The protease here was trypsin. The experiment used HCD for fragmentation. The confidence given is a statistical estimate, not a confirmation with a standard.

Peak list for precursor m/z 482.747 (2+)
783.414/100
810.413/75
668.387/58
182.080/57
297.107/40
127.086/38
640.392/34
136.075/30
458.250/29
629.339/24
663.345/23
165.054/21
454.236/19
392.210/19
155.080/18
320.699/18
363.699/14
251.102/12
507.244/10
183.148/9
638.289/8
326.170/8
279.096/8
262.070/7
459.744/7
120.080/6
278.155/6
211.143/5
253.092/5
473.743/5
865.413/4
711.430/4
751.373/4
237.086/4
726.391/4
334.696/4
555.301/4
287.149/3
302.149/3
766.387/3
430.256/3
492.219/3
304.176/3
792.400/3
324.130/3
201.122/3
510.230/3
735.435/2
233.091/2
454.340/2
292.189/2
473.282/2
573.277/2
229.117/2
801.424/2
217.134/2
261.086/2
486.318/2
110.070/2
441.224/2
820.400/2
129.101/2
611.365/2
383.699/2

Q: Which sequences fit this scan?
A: GPFRPIDY
Estimated confidence: 99%

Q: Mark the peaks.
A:
783.414: b7
810.413: y6
668.387: b6
182.080: y1
297.107: y2
127.086: a2
640.392: a6
136.075: immonium Y
458.250: b4
663.345: y5
454.236: y7++
392.210: b7++
155.080: b2
507.244: y4
183.148: int. PI-CO
326.170: int. PID
279.096: y2-H2O
120.080: immonium F
278.155: b5++
211.143: int. PI
473.743: precursor-H2O++
726.391: int. PFRPID
334.696: b6++
555.301: b5
302.149: b3
766.387: b7-NH3
430.256: a4
304.176: int. FR
792.400: y6-H2O
201.122: int. ID-CO
229.117: int. ID
441.224: b4-NH3
611.365: int. PFRPI
383.699: b7-NH3++

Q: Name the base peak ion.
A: What appears at m/z 783.414 is b7, namely the first 7 residues (GPFRPID), charge 1+.

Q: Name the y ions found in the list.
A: y1, y2, y4, y5, y6 and y7.

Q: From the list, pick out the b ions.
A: b2, b3, b4, b5, b6 and b7.

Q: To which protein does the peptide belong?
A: Sulfide:quinone oxidoreductase, mitochondrial (Rt10032_c17g5828, A0A511KN89, Rhodotorula toruloides), residues 438 to 445 (other genes whose proteins hold it: 2).